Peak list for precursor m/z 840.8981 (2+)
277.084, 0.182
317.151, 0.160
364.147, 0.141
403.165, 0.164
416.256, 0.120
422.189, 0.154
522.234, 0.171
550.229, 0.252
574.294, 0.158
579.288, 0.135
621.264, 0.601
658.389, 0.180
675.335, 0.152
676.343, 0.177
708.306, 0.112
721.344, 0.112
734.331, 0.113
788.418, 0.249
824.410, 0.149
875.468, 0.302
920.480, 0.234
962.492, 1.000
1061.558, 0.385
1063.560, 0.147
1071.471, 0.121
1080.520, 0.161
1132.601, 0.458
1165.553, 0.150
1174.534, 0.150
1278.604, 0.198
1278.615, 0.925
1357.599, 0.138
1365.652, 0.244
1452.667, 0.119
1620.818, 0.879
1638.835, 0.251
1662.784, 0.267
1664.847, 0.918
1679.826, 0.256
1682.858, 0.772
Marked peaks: 416.256 (y3), 658.389 (y5), 920.480 (y7), 1080.520 (y8), 1278.615 (y10), 1365.652 (y11), 788.418 (y6-NH3)
Peptide: TVDSPTC(cam)DFLELQR
Chance of being right: 90%
PTMs: carbamidomethylation on C7; Chemical formula: C71H113N19O26S; Theoretical neutral mass: 1679.7825 Da; Mass error: -0.5 ppm; Intensity explained: 18%; Bonds covered: 6 of 13; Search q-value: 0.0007; Observed mass: 1679.782 Da; Cleavage: one end was not made by the enzyme

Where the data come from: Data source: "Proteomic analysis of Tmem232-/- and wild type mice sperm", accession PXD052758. Sample from Mus musculus. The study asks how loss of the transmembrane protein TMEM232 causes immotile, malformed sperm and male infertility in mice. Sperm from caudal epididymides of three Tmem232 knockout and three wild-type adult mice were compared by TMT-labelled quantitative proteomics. Recorded for this sample: material: sperm from caudal epididymis; time: 8 weeks old; multiplexed genotypes: Tmem232 knockout and wild type. Digestion enzyme: trypsin. The instrument was timsTOF Pro. Fragment m/z values are singly charged equivalents where a charge could be assigned, and as recorded otherwise.